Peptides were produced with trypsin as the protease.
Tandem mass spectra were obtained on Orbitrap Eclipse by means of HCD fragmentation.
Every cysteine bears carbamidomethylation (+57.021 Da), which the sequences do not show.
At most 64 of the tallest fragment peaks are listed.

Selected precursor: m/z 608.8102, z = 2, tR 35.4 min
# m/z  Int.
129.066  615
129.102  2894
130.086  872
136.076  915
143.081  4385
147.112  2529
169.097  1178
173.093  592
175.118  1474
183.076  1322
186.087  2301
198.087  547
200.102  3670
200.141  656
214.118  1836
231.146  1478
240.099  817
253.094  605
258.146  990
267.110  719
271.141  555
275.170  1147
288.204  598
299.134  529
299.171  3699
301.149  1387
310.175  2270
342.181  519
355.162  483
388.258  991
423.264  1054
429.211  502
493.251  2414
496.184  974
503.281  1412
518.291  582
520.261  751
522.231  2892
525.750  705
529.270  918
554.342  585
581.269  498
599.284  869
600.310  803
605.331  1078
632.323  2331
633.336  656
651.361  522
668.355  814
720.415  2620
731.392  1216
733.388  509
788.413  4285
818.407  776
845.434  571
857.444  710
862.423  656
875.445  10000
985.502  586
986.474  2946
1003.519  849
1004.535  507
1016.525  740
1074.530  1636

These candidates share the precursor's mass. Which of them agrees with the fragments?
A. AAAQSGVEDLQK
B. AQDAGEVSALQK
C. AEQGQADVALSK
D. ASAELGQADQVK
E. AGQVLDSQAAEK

The answer is AAAQSGVEDLQK, option A.

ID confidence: 99%
Explained peaks: y1-H2O (129.102), y1-NH3 (130.086), b2 (143.081), y1 (147.112), int(AQ) (200.102), b3 (214.118), y2-NH3 (258.146), int(AAQ) (271.141), y2 (275.170), y3 (388.258), b5 (429.211), y9-H2O++ (493.251), y4 (503.281), y5 (632.323), y6 (731.392), y7 (788.413), y8 (875.445), y9-H2O (985.502), y9-NH3 (986.474), y10 (1074.530)